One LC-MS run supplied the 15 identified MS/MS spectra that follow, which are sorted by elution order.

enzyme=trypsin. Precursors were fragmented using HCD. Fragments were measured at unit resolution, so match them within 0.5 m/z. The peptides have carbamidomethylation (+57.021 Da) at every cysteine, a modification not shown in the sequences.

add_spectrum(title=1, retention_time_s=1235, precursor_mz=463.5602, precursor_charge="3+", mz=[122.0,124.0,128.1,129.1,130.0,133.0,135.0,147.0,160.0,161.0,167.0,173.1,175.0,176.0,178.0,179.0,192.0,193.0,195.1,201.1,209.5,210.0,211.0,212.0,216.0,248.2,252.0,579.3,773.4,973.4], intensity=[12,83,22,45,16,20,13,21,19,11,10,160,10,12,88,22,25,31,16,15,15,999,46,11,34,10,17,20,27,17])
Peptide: TVTNAEGHTETTK (fairly high)
PTMs: none
Calculated monoisotopic mass: 1387.6579 Da
Intensity explained: 16%
Fragment annotation: y1-H2O at 129.1, y1 at 147.0, a2 at 173.1, b2 at 201.1, y2 at 248.2, y7 at 773.4, y9 at 973.4

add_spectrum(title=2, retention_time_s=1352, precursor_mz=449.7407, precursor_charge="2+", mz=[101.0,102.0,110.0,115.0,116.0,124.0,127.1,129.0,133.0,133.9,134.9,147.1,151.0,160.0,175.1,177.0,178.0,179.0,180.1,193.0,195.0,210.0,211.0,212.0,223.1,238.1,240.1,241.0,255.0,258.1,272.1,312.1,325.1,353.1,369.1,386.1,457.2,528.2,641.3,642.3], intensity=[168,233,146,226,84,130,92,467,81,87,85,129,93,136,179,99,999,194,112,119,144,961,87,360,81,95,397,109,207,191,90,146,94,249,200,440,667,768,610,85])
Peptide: EQLAAGGPR (high)
PTMs: none
Calculated monoisotopic mass: 897.4668 Da
Intensity explained: 43%
Fragment annotation: a1 at 102.0, y1 at 175.1, b2-H2O at 240.1, b2 at 258.1, y2 at 272.1, y3-NH3 at 312.1, b3-H2O at 353.1, y4-NH3 at 369.1, y4 at 386.1, y5 at 457.2, y6 at 528.2, y7 at 641.3, y7+i at 642.3

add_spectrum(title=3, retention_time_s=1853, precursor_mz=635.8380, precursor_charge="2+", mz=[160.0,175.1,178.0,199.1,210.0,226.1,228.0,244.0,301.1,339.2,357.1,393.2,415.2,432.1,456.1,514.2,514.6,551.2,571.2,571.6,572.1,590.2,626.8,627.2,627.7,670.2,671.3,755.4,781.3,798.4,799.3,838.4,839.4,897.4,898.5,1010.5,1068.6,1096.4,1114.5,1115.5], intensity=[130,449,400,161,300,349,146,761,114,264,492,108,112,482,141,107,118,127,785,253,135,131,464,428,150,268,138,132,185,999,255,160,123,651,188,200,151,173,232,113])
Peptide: ENLVQVRPCR (high)
PTMs: only the fixed ones
Calculated monoisotopic mass: 1269.6612 Da
Intensity explained: 66%
Fragment annotation: y1 at 175.1, b2-H2O at 226.1, b2 at 244.0, b3-H2O at 339.2, b3 at 357.1, y3-NH3 at 415.2, y3 at 432.1, b4 at 456.1, y8²⁺ at 514.2, y9²⁺ at 571.2, p-H2O²⁺ at 626.8, y5-NH3 at 670.2, y5-NH3+i at 671.3, y6-NH3 at 798.4, y6-NH3+i at 799.3, y7-NH3 at 897.4, y7-NH3+i at 898.5, y8-NH3 at 1010.5, b9 at 1096.4

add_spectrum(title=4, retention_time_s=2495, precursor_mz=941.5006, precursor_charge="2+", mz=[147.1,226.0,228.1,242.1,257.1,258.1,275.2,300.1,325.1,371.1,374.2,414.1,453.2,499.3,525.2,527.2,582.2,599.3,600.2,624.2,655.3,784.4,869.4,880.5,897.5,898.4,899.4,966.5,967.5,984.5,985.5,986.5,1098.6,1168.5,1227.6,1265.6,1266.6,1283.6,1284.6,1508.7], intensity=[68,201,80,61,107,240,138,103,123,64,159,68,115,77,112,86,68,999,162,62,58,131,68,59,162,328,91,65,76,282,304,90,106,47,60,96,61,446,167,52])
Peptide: KVGELQELSPSDPQVQK (high)
PTMs: none
Calculated monoisotopic mass: 1880.9844 Da
Intensity explained: 82%
Fragment annotation: y1 at 147.1, b2 at 228.1, a3 or y2-H2O at 257.1, y2-NH3 at 258.1, y2 at 275.2, y3 at 374.2, b4 at 414.1, a5 at 499.3, b5 at 527.2, y5-NH3 at 582.2, y5 at 599.3, y5+i at 600.2, b6 at 655.3, b7 at 784.4, a8 at 869.4, b8 at 897.5, y8 at 898.4, y8+i at 899.4, b9-H2O at 966.5, b9 at 984.5, y9 at 985.5, y9+i at 986.5, y10 at 1098.6, b11 at 1168.5, y11 at 1227.6, b12-H2O at 1265.6, b12 at 1283.6, b12+i at 1284.6, b14 at 1508.7

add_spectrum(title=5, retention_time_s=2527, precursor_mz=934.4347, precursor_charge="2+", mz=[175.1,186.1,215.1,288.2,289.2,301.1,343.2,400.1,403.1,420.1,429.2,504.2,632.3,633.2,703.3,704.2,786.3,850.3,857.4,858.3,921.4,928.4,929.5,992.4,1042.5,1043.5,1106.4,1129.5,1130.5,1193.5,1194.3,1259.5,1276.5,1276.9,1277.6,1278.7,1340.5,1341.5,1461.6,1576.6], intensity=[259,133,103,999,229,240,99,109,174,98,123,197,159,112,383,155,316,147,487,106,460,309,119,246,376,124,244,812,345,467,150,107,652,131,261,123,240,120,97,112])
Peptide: GAVDGQFSNAAM(+15.99)AQTDIR (high)
PTMs: oxidation on M12
Calculated monoisotopic mass: 1866.8530 Da
Intensity explained: 46%
Fragment annotation: y1 at 175.1, y2 at 288.2, b4 at 343.2, b5 at 400.1, y3 at 403.1, y4 at 504.2, y5 at 632.3, y6 at 703.3, y6+i at 704.2, y7 at 850.3, y8 at 921.4, y9 at 992.4, y10 at 1106.4, y11 at 1193.5, y11+i at 1194.3, y12 at 1340.5, y12+i at 1341.5

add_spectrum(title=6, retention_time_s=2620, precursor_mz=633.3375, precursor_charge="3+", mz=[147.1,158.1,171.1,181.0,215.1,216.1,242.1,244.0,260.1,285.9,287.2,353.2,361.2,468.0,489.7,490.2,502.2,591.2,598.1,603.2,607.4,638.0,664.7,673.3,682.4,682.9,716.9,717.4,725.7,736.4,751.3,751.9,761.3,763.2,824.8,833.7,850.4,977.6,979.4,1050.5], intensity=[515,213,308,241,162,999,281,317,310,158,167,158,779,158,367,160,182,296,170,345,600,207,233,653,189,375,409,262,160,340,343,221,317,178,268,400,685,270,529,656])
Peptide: LKIRISHELDSASSEVN (high)
PTMs: none
Calculated monoisotopic mass: 1896.9905 Da
Intensity explained: 30%
Fragment annotation: y2-NH3 at 215.1, b2 at 242.1, y3 at 361.2, b8²⁺ at 489.7, b10²⁺ at 603.2, y12²⁺ or b11-H2O²⁺ at 638.0, b12²⁺ at 682.4, b13-NH3²⁺ or b13-H2O²⁺ at 717.4, b13²⁺ at 725.7, b15²⁺ at 833.7, b8 at 977.6, y10 at 1050.5

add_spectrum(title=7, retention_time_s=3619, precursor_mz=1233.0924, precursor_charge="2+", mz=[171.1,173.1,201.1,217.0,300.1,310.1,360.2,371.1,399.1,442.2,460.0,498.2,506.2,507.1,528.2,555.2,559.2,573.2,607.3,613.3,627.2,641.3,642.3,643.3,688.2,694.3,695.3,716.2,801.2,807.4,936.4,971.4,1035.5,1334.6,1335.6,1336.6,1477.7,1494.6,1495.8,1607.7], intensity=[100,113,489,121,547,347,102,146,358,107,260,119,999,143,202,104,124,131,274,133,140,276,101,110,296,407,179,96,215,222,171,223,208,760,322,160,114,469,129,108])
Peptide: AEVVSEENICPSDVEISTPVYK (high)
PTMs: only the fixed ones
Calculated monoisotopic mass: 2464.1679 Da
Intensity explained: 71%
Fragment annotation: a2 at 173.1, b2 at 201.1, b3 at 300.1, y2 at 310.1, a4 at 371.1, b4 at 399.1, y4 at 506.2, y4+i at 507.1, y5 at 607.3, y6 at 694.3, y6+i at 695.3, a7 at 716.2, y7 at 807.4, y8 at 936.4, b9 at 971.4, y9 at 1035.5, y12 at 1334.6, y12+i at 1335.6, y13-NH3 at 1477.7, y13 at 1494.6, y13+i at 1495.8, y14 at 1607.7

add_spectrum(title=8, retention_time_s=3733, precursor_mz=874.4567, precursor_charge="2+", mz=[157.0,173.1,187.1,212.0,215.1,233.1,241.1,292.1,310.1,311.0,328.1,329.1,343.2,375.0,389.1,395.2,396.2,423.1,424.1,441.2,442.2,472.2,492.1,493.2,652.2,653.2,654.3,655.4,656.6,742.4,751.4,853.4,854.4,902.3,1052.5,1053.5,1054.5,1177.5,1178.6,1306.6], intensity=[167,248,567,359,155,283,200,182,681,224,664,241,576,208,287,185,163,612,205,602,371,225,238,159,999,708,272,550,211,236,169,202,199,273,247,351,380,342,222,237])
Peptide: TIQVEFQCSPGQILK (high)
PTMs: only the fixed ones
Calculated monoisotopic mass: 1746.8975 Da
Intensity explained: 25%
Fragment annotation: a2 at 187.1, b2 at 215.1, b3 at 343.2, y6 at 655.4, y6+i at 656.6, y7 at 742.4, y8 at 902.3, y10 at 1177.5, y10+i at 1178.6, y11 at 1306.6

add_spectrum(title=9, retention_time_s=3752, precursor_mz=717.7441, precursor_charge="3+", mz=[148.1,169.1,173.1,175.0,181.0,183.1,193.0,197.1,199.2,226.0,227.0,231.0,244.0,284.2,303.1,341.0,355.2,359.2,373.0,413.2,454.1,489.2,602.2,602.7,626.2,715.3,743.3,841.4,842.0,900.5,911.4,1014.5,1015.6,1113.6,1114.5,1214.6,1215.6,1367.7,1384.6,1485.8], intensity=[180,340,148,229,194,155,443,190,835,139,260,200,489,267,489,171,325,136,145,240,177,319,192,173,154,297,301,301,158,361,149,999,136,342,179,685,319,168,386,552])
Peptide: LIQDPVTGLTVNGQIIGEKR (high)
PTMs: none
Calculated monoisotopic mass: 2150.2059 Da
Intensity explained: 68%
Fragment annotation: y1 at 175.0, a2 at 199.2, b2 at 227.0, b5²⁺ at 284.2, y2 at 303.1, b3 at 355.2, y4 at 489.2, y5 at 602.2, b12²⁺ at 626.2, y6 at 715.3, y14²⁺ at 743.3, y16²⁺ at 841.4, y8 at 900.5, y9 at 1014.5, y9+i at 1015.6, y10 at 1113.6, y10+i at 1114.5, y11 at 1214.6, y11+i at 1215.6, y13-NH3 at 1367.7, y13 at 1384.6, y14 at 1485.8

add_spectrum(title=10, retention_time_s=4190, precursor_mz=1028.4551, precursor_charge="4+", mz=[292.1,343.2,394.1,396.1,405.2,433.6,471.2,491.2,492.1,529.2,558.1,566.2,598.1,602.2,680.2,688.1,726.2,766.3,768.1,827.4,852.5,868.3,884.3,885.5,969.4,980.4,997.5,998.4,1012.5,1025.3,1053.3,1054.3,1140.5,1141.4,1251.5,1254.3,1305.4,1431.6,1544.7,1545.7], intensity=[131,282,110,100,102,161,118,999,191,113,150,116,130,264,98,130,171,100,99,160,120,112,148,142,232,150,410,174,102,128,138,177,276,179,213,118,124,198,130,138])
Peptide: RADPSAQTGICM(+15.99)AVEGDNCVFDGVIYQSGETFQPSCK (fairly high)
PTMs: oxidation on M12
Calculated monoisotopic mass: 4109.7864 Da
Intensity explained: 66%
Fragment annotation: b3 at 343.2, y3 at 394.1, y4 at 491.2, y4+i at 492.1, b6 at 598.1, y5-NH3 at 602.2, b7 at 726.2, y6 at 766.3, b8 at 827.4, b9 at 884.3, b10-NH3 at 980.4, b10 at 997.5, b10+i at 998.4, b19²⁺ at 1025.3, y9 at 1053.3, y10 at 1140.5, y10+i at 1141.4, y11-NH3 at 1251.5, y12 at 1431.6, y13 at 1544.7, y13+i at 1545.7

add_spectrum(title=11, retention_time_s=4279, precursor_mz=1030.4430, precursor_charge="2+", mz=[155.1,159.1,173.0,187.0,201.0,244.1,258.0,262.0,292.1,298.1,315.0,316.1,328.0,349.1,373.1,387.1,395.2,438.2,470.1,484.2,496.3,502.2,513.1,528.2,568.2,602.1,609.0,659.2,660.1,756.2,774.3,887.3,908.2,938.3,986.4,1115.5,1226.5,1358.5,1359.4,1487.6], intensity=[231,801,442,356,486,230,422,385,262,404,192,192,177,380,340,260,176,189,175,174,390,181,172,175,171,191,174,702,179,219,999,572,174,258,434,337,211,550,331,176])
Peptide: AEGEWEDQEVLDYFSDK (high)
PTMs: none
Calculated monoisotopic mass: 2058.8694 Da
Intensity explained: 66%
Fragment annotation: W immonium at 159.1, a2 at 173.0, b2 at 201.0, y2-H2O at 244.1, b3 at 258.0, y2 at 262.0, y3 at 349.1, b4 at 387.1, y4 at 496.3, y5 at 659.2, y5+i at 660.1, y6-H2O at 756.2, y6 at 774.3, y7 at 887.3, y8 at 986.4, y9 at 1115.5, y10-NH3 at 1226.5, y11 at 1358.5, y11+i at 1359.4, y12 at 1487.6

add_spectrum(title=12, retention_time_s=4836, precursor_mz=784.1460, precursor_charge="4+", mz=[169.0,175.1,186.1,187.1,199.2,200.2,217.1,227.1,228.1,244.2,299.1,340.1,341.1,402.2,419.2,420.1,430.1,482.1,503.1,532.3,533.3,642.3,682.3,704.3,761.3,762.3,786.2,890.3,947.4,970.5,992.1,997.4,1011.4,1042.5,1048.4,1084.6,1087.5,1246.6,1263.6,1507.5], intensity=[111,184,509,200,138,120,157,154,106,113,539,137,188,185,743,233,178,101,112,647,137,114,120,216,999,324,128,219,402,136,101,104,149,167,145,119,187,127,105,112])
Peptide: ANLLSPFGKNPELQVDFGTGTGEGGDIPFR (fairly high)
PTMs: none
Calculated monoisotopic mass: 3132.5516 Da
Intensity explained: 70%
Fragment annotation: b2-NH3 at 169.0, y1 at 175.1, b2 at 186.1, b3 at 299.1, y3-NH3 at 402.2, y3 at 419.2, y3+i at 420.1, b5-NH3 at 482.1, y4 at 532.3, y4+i at 533.3, y6 at 704.3, y7 at 761.3, y7+i at 762.3, y8 at 890.3, y9 at 947.4, b10 at 1042.5, y10 at 1048.4, y11-H2O at 1087.5, y13-NH3 at 1246.6, y13 at 1263.6

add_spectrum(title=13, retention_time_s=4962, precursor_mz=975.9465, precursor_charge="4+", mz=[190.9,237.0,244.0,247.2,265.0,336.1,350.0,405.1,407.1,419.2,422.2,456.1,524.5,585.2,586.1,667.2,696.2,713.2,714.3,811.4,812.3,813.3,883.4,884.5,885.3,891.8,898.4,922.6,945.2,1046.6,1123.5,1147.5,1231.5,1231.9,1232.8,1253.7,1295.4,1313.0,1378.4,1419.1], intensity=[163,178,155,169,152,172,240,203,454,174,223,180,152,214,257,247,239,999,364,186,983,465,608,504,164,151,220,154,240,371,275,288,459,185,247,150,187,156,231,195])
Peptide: YWGVASFLQKGNDDHWIIDTDYETYAVQYSCR (fairly high)
PTMs: only the fixed ones
Calculated monoisotopic mass: 3899.7526 Da
Intensity explained: 61%
Fragment annotation: b2 at 350.0, y3-NH3 at 405.1, b3 at 407.1, y3 at 422.2, y4 at 585.2, y5-NH3 at 696.2, y5 at 713.2, y5+i at 714.3, b7 at 811.4, y6 at 812.3, y6+i at 813.3, y7 at 883.4, y8 at 1046.6, b19²⁺ at 1123.5, y9 at 1147.5, b21²⁺ at 1231.5, b22²⁺ at 1313.0, b24-H2O²⁺ at 1419.1

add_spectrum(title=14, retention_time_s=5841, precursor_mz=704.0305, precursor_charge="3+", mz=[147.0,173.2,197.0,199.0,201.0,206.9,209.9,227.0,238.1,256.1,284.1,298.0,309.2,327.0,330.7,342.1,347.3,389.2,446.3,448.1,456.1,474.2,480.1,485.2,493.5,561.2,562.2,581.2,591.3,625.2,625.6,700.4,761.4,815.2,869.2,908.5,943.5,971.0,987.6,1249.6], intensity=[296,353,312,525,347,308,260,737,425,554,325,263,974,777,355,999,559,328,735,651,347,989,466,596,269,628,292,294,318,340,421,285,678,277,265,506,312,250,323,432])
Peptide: (-17.03)-QLYPASAFPEDFSILTTVK (high)
PTMs: cyclisation to pyroglutamate on the N-terminus
Calculated monoisotopic mass: 2109.0670 Da
Intensity explained: 33%
Fragment annotation: y1 at 147.0, a2 at 197.0, y3 at 347.3, y4 at 448.1, b9²⁺ at 480.1, b4 at 485.2, y5 at 561.2, y5+i at 562.2, y11²⁺ at 625.6, y7 at 761.4, y8 at 908.5, y17²⁺ at 943.5, y11 at 1249.6

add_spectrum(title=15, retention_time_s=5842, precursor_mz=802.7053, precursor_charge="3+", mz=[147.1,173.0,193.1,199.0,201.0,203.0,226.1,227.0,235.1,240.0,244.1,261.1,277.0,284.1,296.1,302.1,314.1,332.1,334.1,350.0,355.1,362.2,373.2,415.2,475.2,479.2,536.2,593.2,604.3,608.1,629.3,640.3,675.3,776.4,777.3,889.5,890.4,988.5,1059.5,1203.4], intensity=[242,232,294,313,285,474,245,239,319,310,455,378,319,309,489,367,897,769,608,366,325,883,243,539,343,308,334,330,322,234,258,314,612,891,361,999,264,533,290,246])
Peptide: (+42.01)-SSDFEGYEQDFAVLTAEITNK (high)
PTMs: acetylation on the N-terminus
Calculated monoisotopic mass: 2405.0911 Da
Intensity explained: 52%
Fragment annotation: y1 at 147.1, b2-H2O at 199.0, y2 at 261.1, b3-H2O at 314.1, b3 at 332.1, y3 at 362.2, y4 at 475.2, b4 at 479.2, y5 at 604.3, b5 at 608.1, y6 at 675.3, y7 at 776.4, y7+i at 777.3, y8 at 889.5, y8+i at 890.4, y9 at 988.5, y10 at 1059.5